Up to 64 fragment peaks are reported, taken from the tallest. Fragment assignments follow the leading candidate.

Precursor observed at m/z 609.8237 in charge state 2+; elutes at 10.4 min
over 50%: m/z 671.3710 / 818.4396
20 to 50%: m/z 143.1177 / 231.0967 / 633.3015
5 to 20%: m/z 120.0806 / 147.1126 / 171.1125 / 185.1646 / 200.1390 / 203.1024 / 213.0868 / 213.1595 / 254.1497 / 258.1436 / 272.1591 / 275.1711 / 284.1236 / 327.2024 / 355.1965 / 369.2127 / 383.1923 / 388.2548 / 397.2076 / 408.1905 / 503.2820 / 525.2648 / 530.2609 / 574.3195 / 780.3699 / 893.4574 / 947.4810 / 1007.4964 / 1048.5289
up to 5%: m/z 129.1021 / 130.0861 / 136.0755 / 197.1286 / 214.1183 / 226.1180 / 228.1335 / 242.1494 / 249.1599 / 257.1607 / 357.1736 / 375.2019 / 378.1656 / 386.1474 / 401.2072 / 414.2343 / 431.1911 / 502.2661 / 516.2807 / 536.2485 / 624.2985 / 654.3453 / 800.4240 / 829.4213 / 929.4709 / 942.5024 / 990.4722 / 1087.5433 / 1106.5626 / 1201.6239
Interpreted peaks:
mz,ion
671.3710,y6
818.4396,y7
143.1177,a2
231.0967,int(TE)
254.1497,b3-H2O
284.1236,int(PAD)
383.1923,b4-H2O
525.2648,int(PADLQ)
272.1591,b3
171.1125,b2
1048.5289,y9
947.4810,y8
203.1024,int(TE-CO)
388.2548,y3
397.2076,int(PADL)
503.2820,y4
275.1711,y2
258.1436,y2-NH3
120.0806,immonium F
213.0868,int(TE-H2O)
574.3195,y5
530.2609,b5-H2O
147.1126,y1
654.3453,y6-NH3
929.4709,y8-H2O
257.1607,y2-H2O
431.1911,int(FPAD)
800.4240,y7-H2O
129.1021,y1-H2O
378.1656,int(TEF)
242.1494,int(LQ)
130.0861,y1-NH3
357.1736,int(DLQ)
Candidates, best first:
1) GLTEFPADLQK [very strong]
Elemental formula: C55H87N13O18 | Share of listed intensity explained: 67% | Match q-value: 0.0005 | Precursor neutral mass: 1217.633 Da | Residues whose order the peaks leave open: G1-L2

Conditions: Protein cleavage by trypsin. Which instrument? Orbitrap Fusion Lumos.